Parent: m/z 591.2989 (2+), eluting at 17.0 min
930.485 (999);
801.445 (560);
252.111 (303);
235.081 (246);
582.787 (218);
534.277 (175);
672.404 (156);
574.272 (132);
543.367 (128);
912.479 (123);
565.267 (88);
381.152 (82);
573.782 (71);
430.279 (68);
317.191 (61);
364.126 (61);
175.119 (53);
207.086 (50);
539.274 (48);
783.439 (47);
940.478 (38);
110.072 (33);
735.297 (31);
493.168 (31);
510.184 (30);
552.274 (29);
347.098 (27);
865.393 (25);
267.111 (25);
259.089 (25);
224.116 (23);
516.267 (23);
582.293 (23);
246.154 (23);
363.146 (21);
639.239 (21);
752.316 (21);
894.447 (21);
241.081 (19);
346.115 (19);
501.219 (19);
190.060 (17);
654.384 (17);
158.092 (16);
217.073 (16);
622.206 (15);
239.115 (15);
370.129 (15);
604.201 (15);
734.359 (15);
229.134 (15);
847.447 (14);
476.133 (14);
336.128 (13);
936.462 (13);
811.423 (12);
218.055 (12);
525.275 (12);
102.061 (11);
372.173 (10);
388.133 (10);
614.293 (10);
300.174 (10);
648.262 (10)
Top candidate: NHEEELLAAR (confidence 99%)
Modifications: none
Elemental formula: C49H80N16O18
Calculated mass: 1180.5836 Da
Precursor mass error: -0.3 ppm
Matched intensity: 82%
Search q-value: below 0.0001
Precursor neutral mass: 1180.583 Da
Peak assignments:
  930.485 y8
  801.445 y7
  252.111 b2
  235.081 b2-NH3
  582.787 p-NH3++
  534.277 y9++
  672.404 y6
  543.367 y5
  912.479 y8-H2O
  381.152 b3
  430.279 y4
  317.191 y3
  364.126 b3-NH3
  175.119 y1
  783.439 y7-H2O
  110.072 immonium H
  735.297 b6-NH3
  493.168 b4-NH3
  865.393 b7
  267.111 internal HE
  224.116 a2
  582.293 p-H2O++
  246.154 y2
  363.146 b3-H2O
  639.239 b5
  752.316 b6
  501.219 internal EEEL
  654.384 y6-H2O
  158.092 y1-NH3
  622.206 b5-NH3
  239.115 internal HE-CO
  229.134 y2-NH3
  525.275 y9-H2O++
  372.173 internal EEL
  388.133 internal EEE

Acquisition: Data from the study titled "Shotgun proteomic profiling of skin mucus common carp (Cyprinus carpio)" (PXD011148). The sample material stems from Cyprinus carpio. Digestion of the proteins employed trypsin. Which instrument? TripleTOF 5600.